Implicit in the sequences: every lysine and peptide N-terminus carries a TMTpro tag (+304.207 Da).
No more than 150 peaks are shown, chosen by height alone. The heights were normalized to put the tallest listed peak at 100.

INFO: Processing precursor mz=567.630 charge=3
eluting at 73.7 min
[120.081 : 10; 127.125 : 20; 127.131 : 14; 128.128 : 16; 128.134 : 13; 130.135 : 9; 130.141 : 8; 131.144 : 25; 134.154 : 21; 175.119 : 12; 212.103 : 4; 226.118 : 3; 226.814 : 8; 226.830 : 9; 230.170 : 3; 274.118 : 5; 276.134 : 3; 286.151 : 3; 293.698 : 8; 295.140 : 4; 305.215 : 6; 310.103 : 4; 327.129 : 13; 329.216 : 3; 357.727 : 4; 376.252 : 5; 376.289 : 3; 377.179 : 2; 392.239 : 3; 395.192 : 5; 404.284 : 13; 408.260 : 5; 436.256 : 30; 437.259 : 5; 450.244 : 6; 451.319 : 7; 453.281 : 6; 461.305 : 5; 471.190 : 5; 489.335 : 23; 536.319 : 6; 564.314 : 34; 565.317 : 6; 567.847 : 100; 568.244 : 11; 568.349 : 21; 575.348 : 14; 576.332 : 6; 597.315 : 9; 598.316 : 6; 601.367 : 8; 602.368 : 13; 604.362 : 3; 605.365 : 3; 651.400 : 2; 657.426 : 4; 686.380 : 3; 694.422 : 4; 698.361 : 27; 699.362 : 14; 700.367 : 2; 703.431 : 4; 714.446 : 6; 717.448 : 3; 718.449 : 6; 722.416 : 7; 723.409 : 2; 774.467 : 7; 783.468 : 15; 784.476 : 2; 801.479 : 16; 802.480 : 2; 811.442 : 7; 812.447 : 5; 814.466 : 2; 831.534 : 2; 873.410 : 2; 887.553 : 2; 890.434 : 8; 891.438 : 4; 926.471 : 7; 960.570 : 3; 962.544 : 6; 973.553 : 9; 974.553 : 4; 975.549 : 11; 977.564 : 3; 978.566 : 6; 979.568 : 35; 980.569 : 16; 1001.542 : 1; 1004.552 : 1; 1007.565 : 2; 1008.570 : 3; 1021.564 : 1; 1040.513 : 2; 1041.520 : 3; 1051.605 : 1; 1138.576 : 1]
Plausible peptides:
  MQPNDITFFQR [99%]
Modifications: only the fixed ones | Elemental formula: C70[13C]7H118N18[15N]2O21S | Bond coverage: 9 of 10 | Neutral mass: 1699.868 Da | Stretches of unproven order: F9-Q10
Identified fragments: 564.314 b2 | 436.256 b1 | 698.361 y5 | 131.144 tag reporter | 134.154 tag reporter | 127.125 tag reporter | 128.128 tag reporter | 127.131 tag reporter | 699.362 y5 13C | 327.129 int(PND) | 128.134 tag reporter | 175.119 y1 | 120.081 imm(F) | 597.315 y4 | 130.135 tag reporter | 130.141 tag reporter | 890.434 b5 | 926.471 y7 | 811.442 y6 | 565.317 b2 13C | 305.215 intact tag | 450.244 y3 | 536.319 a2 | 598.316 y4 13C | 437.259 b1 13C | 812.447 y6 13C | 408.260 a1 | 891.438 b5 13C | 286.151 y2-NH3 | 873.410 b5-NH3 | 700.367 y5 13C2 | 1040.513 y8

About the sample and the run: Cleaved with trypsin. The instrument was Orbitrap Fusion Lumos.